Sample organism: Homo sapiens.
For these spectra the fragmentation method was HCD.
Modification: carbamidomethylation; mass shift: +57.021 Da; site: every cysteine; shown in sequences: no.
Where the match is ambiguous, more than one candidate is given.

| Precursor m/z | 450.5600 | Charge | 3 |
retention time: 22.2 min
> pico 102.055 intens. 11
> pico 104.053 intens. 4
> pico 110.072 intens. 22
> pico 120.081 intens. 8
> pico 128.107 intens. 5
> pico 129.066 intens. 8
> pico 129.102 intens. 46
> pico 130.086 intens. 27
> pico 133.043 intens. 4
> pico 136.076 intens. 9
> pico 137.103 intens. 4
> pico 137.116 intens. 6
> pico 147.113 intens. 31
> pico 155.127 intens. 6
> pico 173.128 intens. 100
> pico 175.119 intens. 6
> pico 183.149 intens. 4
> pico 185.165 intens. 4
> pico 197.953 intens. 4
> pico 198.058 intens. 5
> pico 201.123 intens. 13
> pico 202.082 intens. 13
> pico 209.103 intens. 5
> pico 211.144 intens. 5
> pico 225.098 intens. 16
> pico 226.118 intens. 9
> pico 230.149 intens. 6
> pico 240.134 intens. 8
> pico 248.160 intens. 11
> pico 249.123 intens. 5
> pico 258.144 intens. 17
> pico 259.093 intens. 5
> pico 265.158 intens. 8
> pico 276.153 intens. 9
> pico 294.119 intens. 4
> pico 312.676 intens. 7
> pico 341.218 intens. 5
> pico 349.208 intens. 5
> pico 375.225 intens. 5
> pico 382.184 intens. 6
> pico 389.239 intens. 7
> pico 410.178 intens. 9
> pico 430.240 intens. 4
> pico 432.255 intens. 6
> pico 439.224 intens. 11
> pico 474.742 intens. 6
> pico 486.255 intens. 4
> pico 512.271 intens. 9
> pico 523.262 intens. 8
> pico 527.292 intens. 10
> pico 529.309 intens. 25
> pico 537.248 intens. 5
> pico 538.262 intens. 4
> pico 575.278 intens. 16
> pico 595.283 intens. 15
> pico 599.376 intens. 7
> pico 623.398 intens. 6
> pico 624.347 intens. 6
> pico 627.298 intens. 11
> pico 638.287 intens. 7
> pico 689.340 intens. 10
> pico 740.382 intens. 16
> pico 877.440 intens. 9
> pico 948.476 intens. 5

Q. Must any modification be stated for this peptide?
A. No modifications to list.

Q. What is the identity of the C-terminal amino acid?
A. Residue: lysine (K).

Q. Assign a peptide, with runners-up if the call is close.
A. SLSNAHIDYTTK (very high, 99%)

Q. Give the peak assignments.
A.
147.113,y1
248.160,y2
349.208,y3
512.271,y4
627.298,y5
740.382,y6
877.440,y7
439.224,y7++
948.476,y8
474.742,y8++
575.278,y10++
201.123,b2
129.102,y1-H2O
130.086,y1-NH3
230.149,y2-H2O
173.128,a2
202.082,internal SN
209.103,internal AH
410.178,internal SNAH
110.072,H immonium
136.076,Y immonium

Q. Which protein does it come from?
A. Host cell factor 1 (HCFC1, P51610), residues 1965 to 1976.

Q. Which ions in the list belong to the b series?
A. b2.